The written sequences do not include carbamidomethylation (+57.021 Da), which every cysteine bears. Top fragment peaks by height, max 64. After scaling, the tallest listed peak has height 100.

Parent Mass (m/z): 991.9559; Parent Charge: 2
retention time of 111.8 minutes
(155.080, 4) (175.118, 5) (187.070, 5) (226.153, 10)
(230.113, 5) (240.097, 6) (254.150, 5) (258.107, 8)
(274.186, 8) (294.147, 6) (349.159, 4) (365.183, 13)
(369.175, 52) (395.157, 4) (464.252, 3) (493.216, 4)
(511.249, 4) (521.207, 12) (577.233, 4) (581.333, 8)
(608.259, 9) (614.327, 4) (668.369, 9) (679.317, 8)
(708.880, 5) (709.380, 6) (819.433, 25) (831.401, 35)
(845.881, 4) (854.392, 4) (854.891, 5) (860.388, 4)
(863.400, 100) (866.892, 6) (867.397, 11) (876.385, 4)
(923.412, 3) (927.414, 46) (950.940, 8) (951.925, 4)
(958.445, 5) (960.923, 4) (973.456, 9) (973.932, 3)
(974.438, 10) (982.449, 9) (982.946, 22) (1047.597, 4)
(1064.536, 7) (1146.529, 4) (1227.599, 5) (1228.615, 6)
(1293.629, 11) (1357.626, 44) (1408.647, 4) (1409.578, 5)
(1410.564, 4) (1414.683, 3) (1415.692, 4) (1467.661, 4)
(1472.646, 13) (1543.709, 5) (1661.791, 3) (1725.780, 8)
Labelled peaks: y2 (294.147), y3 (365.183), y4 (464.252), y8 (958.445), y10 (1146.529), y12 (1357.626), y12(2+) (679.317), y13 (1472.646), y16 (1725.780), y16(2+) (863.400), b2 (258.107), b5 (511.249), y12-CH4SO (1293.629), y13-CH4SO (1408.647), y16-CH4SO (1661.791), y16-CH4SO(2+) (831.401), y16-H2O(2+) (854.392), y16-NH3(2+) (854.891), b2-H2O (240.097), b4-NH3 (395.157), b6-H2O (608.259), a2 (230.113), parent-H2O(2+) (982.946), internal-PG (155.080), internal-PGV (254.150), internal-PGVD (369.175)
Best match: QEPGVDPNSTTETYVAM[Oxidation]K
Chance of being right: 0.90
Mods: oxidation on M17
Chemical formula: C83H131N21O33S
Theoretical neutral mass: 1981.8939 Da
Cleavages seen: 8 of 17
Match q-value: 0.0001

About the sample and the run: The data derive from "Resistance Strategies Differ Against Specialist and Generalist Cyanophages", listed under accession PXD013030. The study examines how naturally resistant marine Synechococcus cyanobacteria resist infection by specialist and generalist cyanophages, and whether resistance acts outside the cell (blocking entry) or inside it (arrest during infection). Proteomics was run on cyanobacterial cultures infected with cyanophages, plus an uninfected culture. The digestion used trypsin. MS instrument: Q Exactive | fragmentation: HCD.